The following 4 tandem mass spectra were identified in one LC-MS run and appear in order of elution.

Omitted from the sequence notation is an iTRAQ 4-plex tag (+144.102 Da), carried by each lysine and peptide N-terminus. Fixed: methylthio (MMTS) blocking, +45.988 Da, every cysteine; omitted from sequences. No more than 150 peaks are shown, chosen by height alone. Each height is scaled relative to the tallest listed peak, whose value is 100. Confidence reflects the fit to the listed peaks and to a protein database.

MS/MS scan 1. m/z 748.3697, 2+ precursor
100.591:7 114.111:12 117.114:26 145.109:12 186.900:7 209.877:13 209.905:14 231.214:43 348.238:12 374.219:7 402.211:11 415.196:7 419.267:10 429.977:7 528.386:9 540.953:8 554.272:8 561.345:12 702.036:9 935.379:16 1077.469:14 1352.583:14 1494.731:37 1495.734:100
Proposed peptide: EGASEMADAAAGK [90%]
Matched peaks: tag reporter = 114.11, tag reporter = 117.11, whole tag = 145.11, y(2) = 348.24, a(3) = 374.22, b(3) = 402.21, y(3) = 419.27, y(5) = 561.35, b(8) = 935.38, b(10) = 1077.47, precursor = 1495.73

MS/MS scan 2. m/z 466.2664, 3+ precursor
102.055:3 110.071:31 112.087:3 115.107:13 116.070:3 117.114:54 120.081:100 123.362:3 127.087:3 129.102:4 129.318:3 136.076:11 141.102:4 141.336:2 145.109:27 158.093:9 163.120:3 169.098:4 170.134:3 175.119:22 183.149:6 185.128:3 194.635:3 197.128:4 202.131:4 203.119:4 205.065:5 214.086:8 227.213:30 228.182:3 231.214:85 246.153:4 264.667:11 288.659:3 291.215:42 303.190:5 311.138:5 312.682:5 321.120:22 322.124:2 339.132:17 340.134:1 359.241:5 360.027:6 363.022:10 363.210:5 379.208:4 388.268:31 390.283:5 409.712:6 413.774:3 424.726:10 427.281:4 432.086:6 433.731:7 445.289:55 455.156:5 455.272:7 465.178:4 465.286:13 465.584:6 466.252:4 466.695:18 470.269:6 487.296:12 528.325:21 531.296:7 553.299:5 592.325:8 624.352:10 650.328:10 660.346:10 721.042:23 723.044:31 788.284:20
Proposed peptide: FAPAELHQLAR [99%]
Matched peaks: imm E = 102.06, imm H = 110.07, imm R-17 = 112.09, tag reporter = 115.11, tag reporter = 117.11, imm F = 120.08, whole tag = 145.11, y(1)-17 = 158.09, y(1) = 175.12, y(2) = 246.15, y(5)^2 = 312.68, y(3) = 359.24, b(2) = 363.21, internal LHQ = 379.21, y(4)-17 = 470.27, y(4) = 487.30, b(4) = 531.30, y(10)^2 = 553.30, y(5) = 624.35, b(5) = 660.35

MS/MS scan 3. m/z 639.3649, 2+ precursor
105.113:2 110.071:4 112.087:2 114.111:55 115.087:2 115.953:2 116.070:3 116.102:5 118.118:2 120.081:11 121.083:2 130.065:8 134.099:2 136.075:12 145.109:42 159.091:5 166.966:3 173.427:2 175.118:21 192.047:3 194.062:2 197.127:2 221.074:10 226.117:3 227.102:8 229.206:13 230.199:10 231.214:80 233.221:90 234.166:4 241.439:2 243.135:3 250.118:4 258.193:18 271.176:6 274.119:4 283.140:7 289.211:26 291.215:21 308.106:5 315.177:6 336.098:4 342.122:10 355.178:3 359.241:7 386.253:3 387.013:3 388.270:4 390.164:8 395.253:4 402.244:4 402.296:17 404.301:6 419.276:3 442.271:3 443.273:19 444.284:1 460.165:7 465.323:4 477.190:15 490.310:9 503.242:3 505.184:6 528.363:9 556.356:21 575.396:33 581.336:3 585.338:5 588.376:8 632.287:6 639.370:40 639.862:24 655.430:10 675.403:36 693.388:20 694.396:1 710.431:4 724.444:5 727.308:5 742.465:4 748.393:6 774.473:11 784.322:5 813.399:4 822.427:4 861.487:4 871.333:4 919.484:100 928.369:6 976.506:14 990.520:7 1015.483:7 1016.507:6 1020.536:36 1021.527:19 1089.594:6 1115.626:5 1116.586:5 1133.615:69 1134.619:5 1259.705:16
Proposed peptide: LTPEYLELR [99%]
Matched peaks: imm R-17 = 112.09, tag reporter = 114.11, tag reporter = 116.10, imm Y = 136.08, whole tag = 145.11, y(1) = 175.12, a(1) = 230.20, b(1) = 258.19, y(2)-17 = 271.18, b(2) = 359.24, internal PEY = 390.16, b(4) = 585.34, internal PEYLE = 632.29, y(5) = 693.39, y(5) 13C = 694.40, b(5) = 748.39, y(6) = 822.43, b(6) = 861.49, y(7) = 919.48, b(7) = 990.52, y(8) = 1020.54

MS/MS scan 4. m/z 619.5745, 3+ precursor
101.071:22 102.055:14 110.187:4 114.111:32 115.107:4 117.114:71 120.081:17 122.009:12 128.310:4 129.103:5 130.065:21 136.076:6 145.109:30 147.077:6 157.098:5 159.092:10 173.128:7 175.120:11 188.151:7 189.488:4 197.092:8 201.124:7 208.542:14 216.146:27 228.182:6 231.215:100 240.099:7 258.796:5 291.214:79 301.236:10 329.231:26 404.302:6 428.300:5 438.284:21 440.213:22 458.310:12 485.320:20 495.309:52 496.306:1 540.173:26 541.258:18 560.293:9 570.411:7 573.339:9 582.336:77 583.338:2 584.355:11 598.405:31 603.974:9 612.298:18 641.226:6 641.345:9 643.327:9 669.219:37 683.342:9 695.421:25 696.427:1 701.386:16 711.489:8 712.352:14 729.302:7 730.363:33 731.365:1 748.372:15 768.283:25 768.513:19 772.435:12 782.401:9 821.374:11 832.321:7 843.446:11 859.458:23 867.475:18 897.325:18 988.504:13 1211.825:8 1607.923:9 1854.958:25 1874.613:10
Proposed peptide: CMDEVEQCAATCK [99%]
Matched peaks: imm Q = 101.07, imm E = 102.06, tag reporter = 114.11, tag reporter = 115.11, tag reporter = 117.11, whole tag = 145.11, y(1) = 291.21, y(2) = 440.21, b(3) = 540.17, y(3) = 541.26, y(4) = 612.30, b(4) = 669.22, y(5) = 683.34, b(5) = 768.28, y(6) = 832.32, b(6) = 897.33
Apparently also in the isolation window: LVAGLLGVESAQDAVIR, charge 3, m/z 619.03; its peaks: y(1) = 175.12, b(3) = 428.30, y(4) = 458.31, b(4) = 485.32, y(5) = 573.34, b(5) = 598.41, b(6) = 711.49, b(7) = 768.51, y(7) = 772.44, y(8) = 859.46, y(9) = 988.50

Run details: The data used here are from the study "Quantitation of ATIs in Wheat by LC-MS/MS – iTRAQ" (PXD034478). The study covers Triticum aestivum and Triticum turgidum subsp. durum. Flour extracted with 50% 1-propanol/Tris/DTT (total extractable protein), acetone precipitation, trypsin digestion, iTRAQ 4-plex labelling, high-pH RP fractionation into 12 fractions, nanoLC on PepMap C18 with Q Exactive HF DDA. The protease used was trypsin. Measured on Q Exactive HF.